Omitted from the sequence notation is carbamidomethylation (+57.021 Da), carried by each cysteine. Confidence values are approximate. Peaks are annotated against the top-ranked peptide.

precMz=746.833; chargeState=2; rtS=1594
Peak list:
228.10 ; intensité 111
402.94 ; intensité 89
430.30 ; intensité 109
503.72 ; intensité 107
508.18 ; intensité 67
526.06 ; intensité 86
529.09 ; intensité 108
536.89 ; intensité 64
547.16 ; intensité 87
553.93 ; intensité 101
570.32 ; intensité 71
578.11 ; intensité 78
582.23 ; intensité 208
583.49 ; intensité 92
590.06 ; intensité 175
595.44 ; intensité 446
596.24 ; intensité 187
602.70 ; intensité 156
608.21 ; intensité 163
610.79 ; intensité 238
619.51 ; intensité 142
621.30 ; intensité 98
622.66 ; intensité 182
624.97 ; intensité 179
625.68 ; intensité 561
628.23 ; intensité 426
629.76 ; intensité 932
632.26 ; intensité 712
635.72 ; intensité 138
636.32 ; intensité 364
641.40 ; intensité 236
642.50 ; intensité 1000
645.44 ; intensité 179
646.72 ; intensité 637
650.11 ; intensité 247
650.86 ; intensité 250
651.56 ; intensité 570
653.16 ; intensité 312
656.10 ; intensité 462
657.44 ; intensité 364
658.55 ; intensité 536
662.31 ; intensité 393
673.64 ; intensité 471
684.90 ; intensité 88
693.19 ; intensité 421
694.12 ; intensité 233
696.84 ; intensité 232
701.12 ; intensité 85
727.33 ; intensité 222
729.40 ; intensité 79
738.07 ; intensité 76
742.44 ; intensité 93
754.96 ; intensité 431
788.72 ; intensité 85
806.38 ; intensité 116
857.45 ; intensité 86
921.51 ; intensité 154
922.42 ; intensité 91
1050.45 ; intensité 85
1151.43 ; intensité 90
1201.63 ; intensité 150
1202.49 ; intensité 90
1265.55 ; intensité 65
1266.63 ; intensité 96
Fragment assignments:
- 430.30: y4
- 806.38: y8
- 921.51: y9
- 1050.45: y10
- 526.06: y10(2+)
- 1151.43: y11
- 1265.55: y12
- 228.10: b2
- 727.33: b7-17
- 738.07: precursor-18(2+)
- 922.42: y9 13C
Possible peptides:
  VQNTEDGDGM(ox)PSVK (90%)
Modifications: oxidation on M10; Elemental formula: C59H97N17O26S; Backbone bonds with an ion: 6 of 13

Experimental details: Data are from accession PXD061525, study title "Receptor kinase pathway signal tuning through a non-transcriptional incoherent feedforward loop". Biological source: Arabidopsis thaliana. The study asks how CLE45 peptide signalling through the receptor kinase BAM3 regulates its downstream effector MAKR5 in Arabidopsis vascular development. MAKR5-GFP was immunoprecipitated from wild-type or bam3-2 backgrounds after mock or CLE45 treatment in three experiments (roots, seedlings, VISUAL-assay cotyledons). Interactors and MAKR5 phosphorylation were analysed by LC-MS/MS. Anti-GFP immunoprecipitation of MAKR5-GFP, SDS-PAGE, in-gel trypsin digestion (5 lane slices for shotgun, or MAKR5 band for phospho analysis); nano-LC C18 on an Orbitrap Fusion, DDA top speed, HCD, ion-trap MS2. Sample conditions: treatment: CLE45 peptide; material: roots; dose: 20 nM; time: 3 h treatment; extract: anti-GFP immunoprecipitate, gel lane 15-250 kDa. Proteins were cut into peptides with trypsin. Source instrument: Orbitrap Fusion. Fragments were measured at unit resolution, so match them within 0.5 m/z.